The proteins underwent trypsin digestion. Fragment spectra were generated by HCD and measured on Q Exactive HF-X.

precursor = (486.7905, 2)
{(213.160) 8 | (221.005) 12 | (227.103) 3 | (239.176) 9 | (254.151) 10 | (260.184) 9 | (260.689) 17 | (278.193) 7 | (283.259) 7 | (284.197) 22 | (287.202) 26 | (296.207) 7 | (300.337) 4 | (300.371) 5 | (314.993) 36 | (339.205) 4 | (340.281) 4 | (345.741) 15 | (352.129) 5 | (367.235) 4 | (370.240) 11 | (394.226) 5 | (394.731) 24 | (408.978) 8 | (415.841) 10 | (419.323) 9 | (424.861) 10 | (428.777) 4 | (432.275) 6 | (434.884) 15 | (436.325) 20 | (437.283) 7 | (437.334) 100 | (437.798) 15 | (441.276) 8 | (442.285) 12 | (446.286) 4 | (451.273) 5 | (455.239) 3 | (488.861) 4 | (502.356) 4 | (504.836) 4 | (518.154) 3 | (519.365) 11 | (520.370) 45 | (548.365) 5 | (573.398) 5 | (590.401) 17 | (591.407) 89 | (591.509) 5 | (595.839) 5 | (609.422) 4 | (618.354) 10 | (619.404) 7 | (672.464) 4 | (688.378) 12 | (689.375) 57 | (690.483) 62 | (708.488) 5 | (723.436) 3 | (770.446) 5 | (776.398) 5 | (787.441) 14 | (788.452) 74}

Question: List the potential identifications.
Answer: ALVAT[+79.9663]PGK[+4.0251]K[+4.0251]
Confidence: very strong, 99%

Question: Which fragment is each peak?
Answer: y2 283.259 | y3 340.281 | y4 437.334 | y5 618.354 | y7 788.452 | y7(2+) 394.731 | y8(2+) 451.273 | b3 284.197 | y4-H2O 419.323 | y5-H3PO4 520.370 | y5-H3PO4(2+) 260.689 | y6-H3PO4 591.407 | y6-H3PO4(2+) 296.207 | y7-H3PO4 690.483 | y7-H2O 770.446 | y7-H3PO4(2+) 345.741 | prec-H3PO4(2+) 437.798 | internal LV 213.160 | internal PGK[+4.0251] 287.202 | internal VAT[+79.9663] 352.129

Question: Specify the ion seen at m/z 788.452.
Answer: m/z: 788.452 | Ion: y7 | Description: the last 7 residues (VATPGKK), charge 1+

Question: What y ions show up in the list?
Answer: y2, y3, y4, y5, y7 and y8.

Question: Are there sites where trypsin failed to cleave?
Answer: None were missed.

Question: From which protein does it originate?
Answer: Nucleolin (NCL, P19338), residues 117 to 125.